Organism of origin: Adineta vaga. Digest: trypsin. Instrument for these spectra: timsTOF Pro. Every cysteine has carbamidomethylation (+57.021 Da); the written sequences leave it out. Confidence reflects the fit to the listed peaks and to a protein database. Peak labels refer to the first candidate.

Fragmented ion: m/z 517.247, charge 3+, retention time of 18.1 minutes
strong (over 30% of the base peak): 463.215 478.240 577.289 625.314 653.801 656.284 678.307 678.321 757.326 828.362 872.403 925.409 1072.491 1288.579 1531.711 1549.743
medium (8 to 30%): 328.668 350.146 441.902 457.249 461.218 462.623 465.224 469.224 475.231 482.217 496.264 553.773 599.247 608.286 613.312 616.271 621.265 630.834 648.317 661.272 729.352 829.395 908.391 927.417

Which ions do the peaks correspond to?
350.146 (int. DPH); 461.218 (b4-NH3+); 463.215 (y8++); 478.240 (b4+); 608.286 (b5-NH3+); 625.314 (b5+); 653.801 (y11++); 656.284 (y5+); 757.326 (y6+); 828.362 (y7+); 908.391 (y8-NH3+); 925.409 (y8+); 1072.491 (y9+); 1288.579 (y11-H2O+)

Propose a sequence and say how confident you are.
KDPHFPATCSAYR
Estimated confidence: 99%